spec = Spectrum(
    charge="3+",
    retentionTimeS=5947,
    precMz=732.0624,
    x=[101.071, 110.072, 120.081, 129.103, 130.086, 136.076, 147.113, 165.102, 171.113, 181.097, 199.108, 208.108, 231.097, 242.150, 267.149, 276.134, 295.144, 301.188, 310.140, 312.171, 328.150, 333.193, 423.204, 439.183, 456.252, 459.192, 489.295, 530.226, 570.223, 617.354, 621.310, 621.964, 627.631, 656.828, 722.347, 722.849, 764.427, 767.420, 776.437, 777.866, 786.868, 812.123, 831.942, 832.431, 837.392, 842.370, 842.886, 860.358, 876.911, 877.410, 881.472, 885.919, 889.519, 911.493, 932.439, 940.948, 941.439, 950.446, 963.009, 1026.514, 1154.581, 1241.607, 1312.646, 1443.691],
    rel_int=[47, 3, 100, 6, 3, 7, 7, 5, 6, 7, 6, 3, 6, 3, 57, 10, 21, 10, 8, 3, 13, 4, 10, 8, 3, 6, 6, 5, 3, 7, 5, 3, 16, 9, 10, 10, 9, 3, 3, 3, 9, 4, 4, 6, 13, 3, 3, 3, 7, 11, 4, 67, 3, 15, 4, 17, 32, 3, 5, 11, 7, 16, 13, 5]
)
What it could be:
#1 VGIYVEVDMFGLPVDTRRK (prob. 90%)
Mods: none; Calculated mass: 2193.1616 Da; Mass error: +1.7 ppm; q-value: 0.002; Protein's organism: Mus musculus; Order taken from the database: V1-I3, V7-R18
Fragment assignments:
ion	m/z
Imm-F	120.081
a2	129.103
y1-17	130.086
Imm-Y	136.076
y1	147.113
y13^2	767.420
y14^2	831.942
y15^2	881.472
y16^2	963.009
Probable second peptide in the scan: FFQPTEMASQDFFQRWK, 3+, precursor 731.68. Ions: b2 295.144, y2 333.193, b3 423.204, y3 489.295, y4 617.354, b5 621.310, y5 764.427, y6 911.493, y8 1154.581, y10 1312.646, y11 1443.691

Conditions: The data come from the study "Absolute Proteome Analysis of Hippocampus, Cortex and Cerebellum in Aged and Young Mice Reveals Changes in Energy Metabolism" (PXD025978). The sample derives from Mus musculus. Sample conditions: strain: C57BL/10J; extract: SDS lysate, MED FASP LysC and trypsin digest. Peptides were generated by digestion with trypsin. Note that the data were acquired on Q Exactive HF with HCD fragmentation.